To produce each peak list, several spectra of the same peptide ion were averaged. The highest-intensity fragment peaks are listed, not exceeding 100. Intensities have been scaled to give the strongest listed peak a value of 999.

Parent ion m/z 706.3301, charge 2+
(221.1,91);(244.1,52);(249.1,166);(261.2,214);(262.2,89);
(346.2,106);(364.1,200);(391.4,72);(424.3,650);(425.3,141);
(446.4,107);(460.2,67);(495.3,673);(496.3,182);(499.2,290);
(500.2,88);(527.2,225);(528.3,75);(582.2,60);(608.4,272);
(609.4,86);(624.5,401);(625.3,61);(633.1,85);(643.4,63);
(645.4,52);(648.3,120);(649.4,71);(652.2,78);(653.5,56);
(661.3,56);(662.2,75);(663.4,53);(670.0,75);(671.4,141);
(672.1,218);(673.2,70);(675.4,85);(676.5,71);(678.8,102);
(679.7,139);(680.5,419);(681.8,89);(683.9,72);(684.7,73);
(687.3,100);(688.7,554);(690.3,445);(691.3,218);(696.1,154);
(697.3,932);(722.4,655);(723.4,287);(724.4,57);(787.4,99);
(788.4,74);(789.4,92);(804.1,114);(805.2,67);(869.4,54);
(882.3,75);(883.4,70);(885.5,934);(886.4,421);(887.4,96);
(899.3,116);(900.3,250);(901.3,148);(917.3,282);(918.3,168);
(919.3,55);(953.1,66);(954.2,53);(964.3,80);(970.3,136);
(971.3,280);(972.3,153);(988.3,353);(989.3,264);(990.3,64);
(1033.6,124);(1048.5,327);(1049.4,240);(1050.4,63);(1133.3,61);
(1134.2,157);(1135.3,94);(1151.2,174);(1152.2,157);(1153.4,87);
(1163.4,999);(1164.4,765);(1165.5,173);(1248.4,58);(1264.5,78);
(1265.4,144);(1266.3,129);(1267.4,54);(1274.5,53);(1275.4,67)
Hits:
1. FTDYYNLAYNK (99%)
Cleavages seen: 9 of 10; Protein: Outer membrane usher protein FimD (fimD, P30130); Species: Escherichia coli; Stretches of unproven order: N10-K11
Interpreted peaks:
y2: 261.2
y3: 424.3
y4: 495.3
y5: 608.4
y6: 722.4
y7: 885.5
y8: 1048.5
y9: 1163.4
y9(2+): 582.2
y10: 1264.5
y10(2+): 633.1
b2: 249.1
b3: 364.1
b4: 527.2
b5: 690.3
b7: 917.3
y2-NH3: 244.1
b3-H2O: 346.2
b6-NH3: 787.4
b7-NH3: 900.3
a2: 221.1
a4: 499.2
precursor-H2O(2+): 697.3
y3 isotope: 425.3
y4 isotope: 496.3
b4 isotope: 528.3
y5 isotope: 609.4
b5 isotope: 691.3
y6 isotope: 723.4
y7 isotope: 886.4
b7-NH3 isotope: 901.3
b7 isotope: 918.3
y8 isotope: 1049.4
y9 isotope: 1164.4

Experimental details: The origin of the sample is Escherichia coli. Fragmentation technique: CID. Fragment tolerance: 0.5 m/z.